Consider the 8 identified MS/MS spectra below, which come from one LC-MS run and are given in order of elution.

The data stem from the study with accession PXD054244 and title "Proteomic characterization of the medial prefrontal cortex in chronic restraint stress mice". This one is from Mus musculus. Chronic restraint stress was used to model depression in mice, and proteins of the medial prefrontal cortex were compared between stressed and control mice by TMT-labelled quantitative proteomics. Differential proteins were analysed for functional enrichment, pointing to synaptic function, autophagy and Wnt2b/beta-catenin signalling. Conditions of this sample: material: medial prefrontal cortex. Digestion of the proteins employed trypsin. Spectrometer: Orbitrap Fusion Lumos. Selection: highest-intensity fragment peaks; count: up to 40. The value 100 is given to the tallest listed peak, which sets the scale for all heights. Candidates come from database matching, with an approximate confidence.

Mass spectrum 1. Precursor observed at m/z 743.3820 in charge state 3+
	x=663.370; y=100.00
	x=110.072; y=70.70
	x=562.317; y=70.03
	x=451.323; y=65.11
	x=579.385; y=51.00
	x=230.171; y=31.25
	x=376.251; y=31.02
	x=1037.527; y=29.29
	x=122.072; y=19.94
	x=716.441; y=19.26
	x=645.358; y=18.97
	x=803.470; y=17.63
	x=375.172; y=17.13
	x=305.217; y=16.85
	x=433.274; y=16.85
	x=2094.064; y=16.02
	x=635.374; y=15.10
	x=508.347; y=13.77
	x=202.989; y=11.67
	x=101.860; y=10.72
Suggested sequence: (+304.21)-AGETPYNIDC(+57.02)SHQK(+304.21) (prob. 99%)
Modified residues: a TMTpro tag on the N-terminus, carbamidomethylation on C10 and a TMTpro tag on K14
Error: +2.4 ppm
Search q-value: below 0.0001
Measured neutral mass: 2227.124 Da
Peak labels:
  110.072 immonium H
  305.217 whole tag
  376.251 b1
  433.274 b2
  451.323 y1
  562.317 b3
  579.385 y2
  635.374 a4
  645.358 b4-H2O
  663.370 b4
  716.441 y3
  803.470 y4
  1037.527 b7

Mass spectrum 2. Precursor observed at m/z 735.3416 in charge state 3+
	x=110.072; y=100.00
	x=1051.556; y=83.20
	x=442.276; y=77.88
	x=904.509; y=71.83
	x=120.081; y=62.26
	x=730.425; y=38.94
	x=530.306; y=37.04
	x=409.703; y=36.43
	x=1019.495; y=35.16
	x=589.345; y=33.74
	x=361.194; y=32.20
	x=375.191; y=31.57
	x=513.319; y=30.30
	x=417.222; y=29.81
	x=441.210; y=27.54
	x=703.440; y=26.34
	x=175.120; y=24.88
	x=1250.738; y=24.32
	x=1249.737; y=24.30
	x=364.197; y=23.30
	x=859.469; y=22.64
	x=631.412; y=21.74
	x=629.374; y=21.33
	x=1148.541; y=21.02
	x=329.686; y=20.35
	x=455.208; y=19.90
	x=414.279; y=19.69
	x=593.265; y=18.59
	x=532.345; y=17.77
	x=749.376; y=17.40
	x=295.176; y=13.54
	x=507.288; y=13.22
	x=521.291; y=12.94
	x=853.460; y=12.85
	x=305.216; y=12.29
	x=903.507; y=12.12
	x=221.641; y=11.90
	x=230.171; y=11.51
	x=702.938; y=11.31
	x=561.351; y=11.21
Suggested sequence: (+304.21)-HFC(+57.02)C(+57.02)FEC(+57.02)ETVLGGQR (prob. 99%)
Modified residues: a TMTpro tag on the N-terminus, carbamidomethylation on C3, carbamidomethylation on C4 and carbamidomethylation on C7
Error: +4.4 ppm
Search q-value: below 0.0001
Measured neutral mass: 2203.003 Da
Peak labels:
  110.072 immonium H
  120.081 immonium F
  175.120 y1
  221.641 b1++
  295.176 b2++
  305.216 whole tag
  375.191 b3++
  414.279 a1
  417.222 y4
  442.276 b1
  455.208 b4++
  530.306 y5
  561.351 a2
  589.345 b2
  593.265 b6++
  629.374 y6
  730.425 y7
  749.376 b3
  859.469 y8
  1019.495 y9
  1148.541 y10
Another precursor seems to contribute: (+304.21)-NLVTGDHIPTPQDLPQR (3+), giving y4 513.319, b2 532.345, b3 631.412, y7 853.460, b6 904.509, y9 1051.556

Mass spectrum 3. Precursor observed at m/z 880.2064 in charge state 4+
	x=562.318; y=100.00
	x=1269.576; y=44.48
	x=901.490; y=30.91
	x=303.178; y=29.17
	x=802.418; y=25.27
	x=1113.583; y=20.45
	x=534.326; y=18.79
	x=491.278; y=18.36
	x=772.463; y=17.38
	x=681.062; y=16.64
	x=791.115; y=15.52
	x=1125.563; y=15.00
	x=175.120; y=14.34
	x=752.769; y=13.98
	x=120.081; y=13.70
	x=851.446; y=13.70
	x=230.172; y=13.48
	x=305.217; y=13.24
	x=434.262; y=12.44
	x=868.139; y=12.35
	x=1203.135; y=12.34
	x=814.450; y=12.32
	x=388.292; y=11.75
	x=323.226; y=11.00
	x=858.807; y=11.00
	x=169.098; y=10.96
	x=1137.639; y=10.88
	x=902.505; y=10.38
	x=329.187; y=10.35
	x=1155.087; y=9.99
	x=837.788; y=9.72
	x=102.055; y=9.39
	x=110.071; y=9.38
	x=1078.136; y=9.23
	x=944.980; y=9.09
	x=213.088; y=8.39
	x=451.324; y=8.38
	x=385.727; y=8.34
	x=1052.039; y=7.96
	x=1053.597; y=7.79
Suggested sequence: (+304.21)-EGAPIEPDPPVSHWK(+304.21)PEAVYYEDGAR (prob. 90%)
Modified residues: a TMTpro tag on the N-terminus and a TMTpro tag on K15
Error: +4.4 ppm
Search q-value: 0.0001
Measured neutral mass: 3516.796 Da
Peak labels:
  102.055 immonium E
  110.071 immonium H
  169.098 int(AP)
  175.120 y1
  213.088 int(PD)
  303.178 y3
  305.217 whole tag
  434.262 b1
  491.278 b2
  534.326 a3
  562.318 b3
  772.463 b5
  802.418 y18+++
  851.446 y12++
  901.490 b6
  1113.583 b8
  1203.135 y18++
  1269.576 y11

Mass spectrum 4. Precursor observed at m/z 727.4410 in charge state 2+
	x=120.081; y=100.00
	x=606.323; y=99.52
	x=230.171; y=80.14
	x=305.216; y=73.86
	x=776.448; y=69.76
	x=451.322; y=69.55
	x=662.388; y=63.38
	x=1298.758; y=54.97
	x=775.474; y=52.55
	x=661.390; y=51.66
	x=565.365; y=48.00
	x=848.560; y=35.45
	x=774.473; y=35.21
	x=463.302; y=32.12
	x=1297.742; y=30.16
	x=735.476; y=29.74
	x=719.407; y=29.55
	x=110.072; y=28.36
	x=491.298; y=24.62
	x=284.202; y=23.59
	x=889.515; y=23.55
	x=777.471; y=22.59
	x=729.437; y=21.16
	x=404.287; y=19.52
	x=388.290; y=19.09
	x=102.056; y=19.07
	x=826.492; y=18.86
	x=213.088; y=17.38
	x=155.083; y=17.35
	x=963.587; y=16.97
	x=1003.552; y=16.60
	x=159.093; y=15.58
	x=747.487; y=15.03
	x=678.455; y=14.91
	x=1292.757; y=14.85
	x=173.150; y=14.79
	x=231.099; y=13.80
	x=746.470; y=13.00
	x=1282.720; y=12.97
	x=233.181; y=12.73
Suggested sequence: (+304.21)-WDLGLNK(+304.21) (prob. 99%)
Modified residues: a TMTpro tag on the N-terminus and a TMTpro tag on K7
Error: +6.1 ppm
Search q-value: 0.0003
Measured neutral mass: 1452.867 Da
Peak labels:
  159.093 immonium W
  305.216 whole tag
  451.322 y1
  463.302 a1
  491.298 b1
  565.365 y2
  606.323 b2
  678.455 y3
  719.407 b3
  735.476 y4
  848.560 y5
  889.515 b5
  963.587 y6
  1003.552 b6

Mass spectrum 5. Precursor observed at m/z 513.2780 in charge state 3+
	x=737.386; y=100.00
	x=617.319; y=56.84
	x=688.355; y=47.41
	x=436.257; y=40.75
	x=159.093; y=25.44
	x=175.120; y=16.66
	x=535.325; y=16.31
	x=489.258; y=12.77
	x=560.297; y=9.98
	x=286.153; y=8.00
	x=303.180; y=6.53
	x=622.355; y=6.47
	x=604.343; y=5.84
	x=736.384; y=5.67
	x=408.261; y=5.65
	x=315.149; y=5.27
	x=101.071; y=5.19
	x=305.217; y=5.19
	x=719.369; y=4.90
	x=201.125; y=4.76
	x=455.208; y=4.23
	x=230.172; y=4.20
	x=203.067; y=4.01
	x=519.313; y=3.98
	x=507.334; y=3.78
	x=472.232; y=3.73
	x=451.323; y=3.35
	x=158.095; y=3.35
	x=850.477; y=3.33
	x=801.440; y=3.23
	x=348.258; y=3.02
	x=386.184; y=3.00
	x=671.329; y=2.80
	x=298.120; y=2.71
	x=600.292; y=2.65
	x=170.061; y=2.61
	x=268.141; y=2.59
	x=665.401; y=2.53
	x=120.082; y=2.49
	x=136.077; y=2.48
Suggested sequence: (+304.21)-MVSDIAGAWQR (prob. 99%)
Modified residues: a TMTpro tag on the N-terminus
Error: +5.1 ppm
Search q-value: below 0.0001
Measured neutral mass: 1536.812 Da
Peak labels:
  101.071 immonium Q
  158.095 y1-NH3
  159.093 immonium W
  175.120 y1
  203.067 int(SD)
  286.153 y2-NH3
  303.180 y2
  305.217 whole tag
  315.149 int(WQ)
  386.184 int(AWQ)
  408.261 a1
  436.257 b1
  472.232 y3-NH3
  489.258 y3
  507.334 a2
  535.325 b2
  560.297 y4
  600.292 y5-NH3
  604.343 b3-H2O
  617.319 y5
  622.355 b3
  671.329 y6-NH3
  688.355 y6
  719.369 b4-H2O
  737.386 b4
  801.440 y7
  850.477 b5

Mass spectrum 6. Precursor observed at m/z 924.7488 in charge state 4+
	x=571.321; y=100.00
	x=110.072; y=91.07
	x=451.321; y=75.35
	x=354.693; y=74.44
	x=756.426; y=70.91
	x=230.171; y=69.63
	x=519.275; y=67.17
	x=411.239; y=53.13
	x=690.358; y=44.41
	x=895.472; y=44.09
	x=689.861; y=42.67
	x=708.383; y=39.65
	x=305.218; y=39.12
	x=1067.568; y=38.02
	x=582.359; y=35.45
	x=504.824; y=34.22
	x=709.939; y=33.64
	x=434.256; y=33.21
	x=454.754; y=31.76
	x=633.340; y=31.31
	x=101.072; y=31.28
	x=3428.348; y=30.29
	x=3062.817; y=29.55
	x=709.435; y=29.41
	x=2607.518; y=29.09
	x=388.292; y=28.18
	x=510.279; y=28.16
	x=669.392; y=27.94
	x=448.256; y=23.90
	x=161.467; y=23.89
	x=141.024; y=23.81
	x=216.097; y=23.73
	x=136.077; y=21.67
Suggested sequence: (+304.21)-EHHLSEVQNMASEEK(+304.21)LEQVLSSMK(+304.21) (prob. 90%)
Modified residues: a TMTpro tag on the N-terminus, a TMTpro tag on K15 and a TMTpro tag on K24
Error: +4.9 ppm
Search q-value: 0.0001
Measured neutral mass: 3694.966 Da
Peak labels:
  101.072 immonium Q
  110.072 immonium H
  305.218 whole tag
  354.693 b3++
  411.239 b4++
  434.256 b1
  451.321 y1
  454.754 b5++
  519.275 b6++
  571.321 b2
  582.359 y2
  669.392 y3
  689.861 b9++
  690.358 b3-H2O
  708.383 b3
  756.426 y4

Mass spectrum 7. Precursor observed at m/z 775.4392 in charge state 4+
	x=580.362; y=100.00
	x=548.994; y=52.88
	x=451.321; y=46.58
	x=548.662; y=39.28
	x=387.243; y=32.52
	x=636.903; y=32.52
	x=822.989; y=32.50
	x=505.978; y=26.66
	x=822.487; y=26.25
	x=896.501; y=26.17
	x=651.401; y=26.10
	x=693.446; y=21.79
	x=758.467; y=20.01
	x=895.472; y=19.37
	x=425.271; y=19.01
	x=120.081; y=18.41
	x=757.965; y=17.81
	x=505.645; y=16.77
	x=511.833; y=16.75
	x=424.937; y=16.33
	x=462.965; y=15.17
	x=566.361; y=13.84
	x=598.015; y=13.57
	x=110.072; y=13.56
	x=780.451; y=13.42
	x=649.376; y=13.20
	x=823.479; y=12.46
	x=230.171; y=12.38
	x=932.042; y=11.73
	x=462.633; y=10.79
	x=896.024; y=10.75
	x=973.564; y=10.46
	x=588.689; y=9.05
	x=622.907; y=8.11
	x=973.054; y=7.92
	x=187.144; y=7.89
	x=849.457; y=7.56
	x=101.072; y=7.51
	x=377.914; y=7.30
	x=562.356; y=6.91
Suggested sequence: (+304.21)-DK(+304.21)LGHILEEFATLQDEAEK(+304.21) (prob. 99%)
Modified residues: a TMTpro tag on the N-terminus, a TMTpro tag on K2 and a TMTpro tag on K19
Error: +5.2 ppm
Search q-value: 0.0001
Measured neutral mass: 3097.728 Da
Peak labels:
  101.072 immonium Q
  110.072 immonium H
  120.081 immonium F
  387.243 b5+++
  424.937 b6+++
  425.271 b6+++ M+1
  451.321 y1
  462.633 b7+++
  462.965 b7+++ M+1
  505.645 b8+++
  505.978 b8+++ M+1
  511.833 b4++
  548.662 b9+++
  548.994 b9+++ M+1
  562.356 y2-H2O
  580.362 y2
  636.903 b6++
  651.401 y3
  693.446 b7++
  757.965 b8++
  758.467 b8++ M+1
  780.451 y4
  822.487 b9++
  822.989 b9++ M+1
  895.472 y5
  896.024 b10++
  973.054 b12-H2O++
  973.564 b12-NH3++

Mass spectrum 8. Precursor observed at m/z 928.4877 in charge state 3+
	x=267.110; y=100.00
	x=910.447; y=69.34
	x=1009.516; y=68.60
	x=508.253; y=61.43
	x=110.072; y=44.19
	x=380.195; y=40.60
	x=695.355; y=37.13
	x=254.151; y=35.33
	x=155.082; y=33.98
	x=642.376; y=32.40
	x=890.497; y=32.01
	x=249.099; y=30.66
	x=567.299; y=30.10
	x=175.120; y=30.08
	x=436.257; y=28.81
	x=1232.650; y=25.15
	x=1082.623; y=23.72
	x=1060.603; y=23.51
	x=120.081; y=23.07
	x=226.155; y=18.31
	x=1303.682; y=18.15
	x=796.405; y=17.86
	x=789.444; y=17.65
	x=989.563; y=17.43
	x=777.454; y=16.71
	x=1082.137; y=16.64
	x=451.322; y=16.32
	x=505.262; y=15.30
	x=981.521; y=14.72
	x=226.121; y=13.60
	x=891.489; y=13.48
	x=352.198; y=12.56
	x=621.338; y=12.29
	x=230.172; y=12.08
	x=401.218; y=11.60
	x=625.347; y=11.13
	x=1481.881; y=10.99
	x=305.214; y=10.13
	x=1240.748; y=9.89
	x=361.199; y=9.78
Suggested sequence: (+304.21)-MMQTNVPGVFAAGDAVTFPLAWR (prob. 99%)
Modified residues: a TMTpro tag on the N-terminus
Error: +5.5 ppm
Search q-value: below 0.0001
Measured neutral mass: 2782.441 Da
Peak labels:
  120.081 immonium F
  155.082 int(PG)
  175.120 y1
  254.151 int(VPG)
  305.214 whole tag
  361.199 y2
  401.218 int(PGVF)
  436.257 b1
  567.299 b2
  625.347 y5-NH3
  642.376 y5
  695.355 b3
  789.444 y6
  796.405 b4
  890.497 y7
  910.447 b5
  981.521 a6
  989.563 y8
  1009.516 b6
  1060.603 y9
  1232.650 y11
  1303.682 y12